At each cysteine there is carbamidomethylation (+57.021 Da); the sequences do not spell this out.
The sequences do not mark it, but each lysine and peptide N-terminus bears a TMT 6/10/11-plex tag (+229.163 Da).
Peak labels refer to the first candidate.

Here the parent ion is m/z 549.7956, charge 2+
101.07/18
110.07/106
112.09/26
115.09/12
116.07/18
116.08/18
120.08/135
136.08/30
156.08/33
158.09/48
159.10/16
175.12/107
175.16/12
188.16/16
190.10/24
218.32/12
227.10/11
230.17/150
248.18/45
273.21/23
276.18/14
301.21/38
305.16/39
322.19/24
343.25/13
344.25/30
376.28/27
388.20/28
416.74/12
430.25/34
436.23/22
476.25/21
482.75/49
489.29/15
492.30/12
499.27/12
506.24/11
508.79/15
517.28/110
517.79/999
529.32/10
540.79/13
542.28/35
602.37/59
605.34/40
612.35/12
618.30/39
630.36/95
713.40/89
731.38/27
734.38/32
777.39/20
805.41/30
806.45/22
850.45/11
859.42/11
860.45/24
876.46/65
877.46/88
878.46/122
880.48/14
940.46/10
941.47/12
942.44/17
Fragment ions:
| m/z | ion |
|---|---|
| 175.12 | y1 +R |
| 322.19 | y2 +F |
| 301.21 | b1 +A |
| 430.25 | b2 +E |
| 517.28 | b3 +S |
| 630.36 | b4 +L |
| 158.09 | y1-NH3 |
| 305.16 | y2-NH3 |
| 605.34 | y5-CH4SO |
| 734.38 | y6-CH4SO |
| 499.27 | b3-H2O |
| 612.35 | b4-H2O |
| 713.40 | b5-CH4SO |
| 273.21 | a1 |
| 489.29 | a3 |
| 602.37 | a4 |
| 517.79 | precursor-CH4SO^2 |
| 540.79 | precursor-H2O^2 |
| 112.09 | immonium R-NH3 |
| 120.08 | immonium F |
| 230.17 | intact tag |
Best match: AESLM(ox)FR
Posterior probability: 99%
Not ruled out: nothing close
Modified residues: oxidation on M5; Molecular formula: C45[13C]4H80N11[15N]O14S; Precursor mass error: +2.2 ppm; Explained intensity: 64%; From protein: S-methyl-5'-thioadenosine phosphorylase (MTAP, A0A8V0X6U4); Location: 193-199

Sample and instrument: Organism(s): Gallus gallus. Recorded for this sample: strain: specific-pathogen-free chicken; material: bursa of Fabricius; fraction: 8. Protease for the digest: trypsin. Fragmentation was carried out by HCD, with Q Exactive Plus as the instrument.